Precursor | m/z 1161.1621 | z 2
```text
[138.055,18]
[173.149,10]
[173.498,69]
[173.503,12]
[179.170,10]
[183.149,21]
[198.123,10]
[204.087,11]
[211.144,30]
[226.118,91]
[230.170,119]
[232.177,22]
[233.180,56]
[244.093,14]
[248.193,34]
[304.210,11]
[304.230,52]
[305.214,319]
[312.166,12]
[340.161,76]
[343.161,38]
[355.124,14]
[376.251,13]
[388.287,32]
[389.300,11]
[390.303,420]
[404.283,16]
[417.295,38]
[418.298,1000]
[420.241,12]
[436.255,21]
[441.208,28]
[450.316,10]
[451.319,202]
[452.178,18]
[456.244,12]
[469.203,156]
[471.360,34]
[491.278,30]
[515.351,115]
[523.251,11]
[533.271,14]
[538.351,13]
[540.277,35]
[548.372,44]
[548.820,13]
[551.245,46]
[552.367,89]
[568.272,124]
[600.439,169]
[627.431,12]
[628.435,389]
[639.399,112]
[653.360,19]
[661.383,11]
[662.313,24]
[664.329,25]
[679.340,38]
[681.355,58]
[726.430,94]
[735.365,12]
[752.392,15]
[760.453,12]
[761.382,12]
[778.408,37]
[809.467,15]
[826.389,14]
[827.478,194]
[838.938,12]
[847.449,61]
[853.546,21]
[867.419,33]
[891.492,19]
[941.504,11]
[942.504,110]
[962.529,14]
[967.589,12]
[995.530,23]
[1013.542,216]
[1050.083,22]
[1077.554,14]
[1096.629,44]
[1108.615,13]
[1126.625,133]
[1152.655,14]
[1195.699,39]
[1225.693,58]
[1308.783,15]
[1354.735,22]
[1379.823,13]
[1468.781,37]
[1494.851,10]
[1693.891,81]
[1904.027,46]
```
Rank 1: [TMTpro]-LPLPQNEVIADTSSTK[TMTpro]
Conf.: 0.99
Molecular formula: C90[13C]14H175N21[15N]4O33
Theoretical neutral mass: 2320.3135 Da
Error: -1.7 ppm
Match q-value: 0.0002
From protein: Echinoderm microtubule-associated protein-like 4 (Eml4, A0A0G2K2Z0)
Protein positions: 879-894
Taxon: Rattus norvegicus
Observed mass: 2320.310 Da
Fragment assignments: {"183.15": "internal PL-CO", "198.12": "internal PQ-CO", "211.14": "internal PL", "226.12": "internal PQ", "244.09": "internal NE", "305.21": "tag ion", "340.16": "internal PQN", "343.16": "internal NEV", "390.30": "a_1", "418.30": "b_1", "436.26": "internal PLPQ", "451.32": "y_1", "456.24": "internal NEVI", "469.20": "internal PQNE", "515.35": "b_2", "552.37": "y_2", "568.27": "internal PQNEV", "600.44": "a_3", "628.44": "b_3", "639.40": "y_3", "679.34": "internal PLPQNE", "681.36": "internal PQNEVI", "726.43": "y_4", "809.47": "y_5-H2O", "827.48": "y_5", "838.94": "y_13-NH3(2+)", "847.45": "y_13(2+)", "853.55": "b_5", "942.50": "y_6", "967.59": "b_6", "995.53": "y_7-H2O", "1013.54": "y_7", "1096.63": "b_7", "1108.62": "y_8-H2O", "1126.63": "y_8", "1152.66": "precursor-NH3(2+)", "1195.70": "b_8", "1225.69": "y_9", "1308.78": "b_9", "1354.74": "y_10", "1379.82": "b_10", "1468.78": "y_11", "1494.85": "b_11", "1693.89": "y_13", "1904.03": "y_15"}

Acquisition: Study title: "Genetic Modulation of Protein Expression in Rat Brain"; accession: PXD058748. The analysed material came from Rattus norvegicus. The sample: material: whole brain. The protein sample was treated with trypsin for digestion. MS2 spectra: HCD, acquired on Orbitrap Fusion.